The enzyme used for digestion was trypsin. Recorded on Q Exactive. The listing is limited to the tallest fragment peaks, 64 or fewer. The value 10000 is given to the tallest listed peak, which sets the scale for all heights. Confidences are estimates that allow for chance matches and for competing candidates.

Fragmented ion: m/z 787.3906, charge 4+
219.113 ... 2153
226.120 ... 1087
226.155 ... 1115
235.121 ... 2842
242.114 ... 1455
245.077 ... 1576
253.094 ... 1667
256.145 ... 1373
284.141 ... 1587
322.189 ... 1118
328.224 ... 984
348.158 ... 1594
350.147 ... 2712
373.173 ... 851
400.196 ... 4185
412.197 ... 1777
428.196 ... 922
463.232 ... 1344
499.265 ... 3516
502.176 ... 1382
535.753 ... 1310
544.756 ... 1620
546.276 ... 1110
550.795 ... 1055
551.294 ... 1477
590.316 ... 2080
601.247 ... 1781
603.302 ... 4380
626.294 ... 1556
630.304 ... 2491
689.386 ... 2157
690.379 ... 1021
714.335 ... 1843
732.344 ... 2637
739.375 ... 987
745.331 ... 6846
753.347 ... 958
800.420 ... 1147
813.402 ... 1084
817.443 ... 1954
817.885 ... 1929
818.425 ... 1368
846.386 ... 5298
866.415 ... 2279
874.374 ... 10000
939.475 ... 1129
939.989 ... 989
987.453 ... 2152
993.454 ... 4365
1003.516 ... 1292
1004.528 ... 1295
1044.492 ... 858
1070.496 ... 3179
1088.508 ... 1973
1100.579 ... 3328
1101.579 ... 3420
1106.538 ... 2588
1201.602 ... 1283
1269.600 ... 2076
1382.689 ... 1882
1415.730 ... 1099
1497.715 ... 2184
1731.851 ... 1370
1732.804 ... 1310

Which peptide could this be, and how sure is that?
RGADVMDEITILTPHDLYLFNEGSHFR
Confidence in the match: high

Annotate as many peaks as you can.
| m/z | ion |
|---|---|
| 235.121 | int(PH) |
| 245.077 | int(DE) |
| 253.094 | int(HD) |
| 322.189 | y2 |
| 328.224 | int(ITI) |
| 350.147 | int(PHD) |
| 373.173 | b7^2+ |
| 400.196 | b4 |
| 463.232 | int(PHDL) |
| 499.265 | b5 |
| 535.753 | b10-H2O^2+ |
| 544.756 | b10^2+ |
| 546.276 | y4 |
| 603.302 | y5 |
| 626.294 | y10-H2O^2+ |
| 630.304 | b6 |
| 714.335 | y6-H2O |
| 732.344 | y6 |
| 739.375 | int(PHDLYL) |
| 745.331 | b7 |
| 817.885 | y13^2+ |
| 846.386 | y7 |
| 866.415 | y14^2+ |
| 874.374 | b8 |
| 939.475 | b17^2+ |
| 987.453 | b9 |
| 993.454 | y8 |
| 1070.496 | b10-H2O |
| 1088.508 | b10 |
| 1106.538 | y9 |
| 1201.602 | b11 |
| 1269.600 | y10 |
| 1382.689 | y11 |
| 1415.730 | b13 |
| 1497.715 | y12 |

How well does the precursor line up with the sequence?
The mass error is +1.3 ppm, as the calculated m/z is 787.3896.

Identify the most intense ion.
The ion at m/z 874.374 is b8, corresponding to the first 8 residues (RGADVMDE), charge 1+.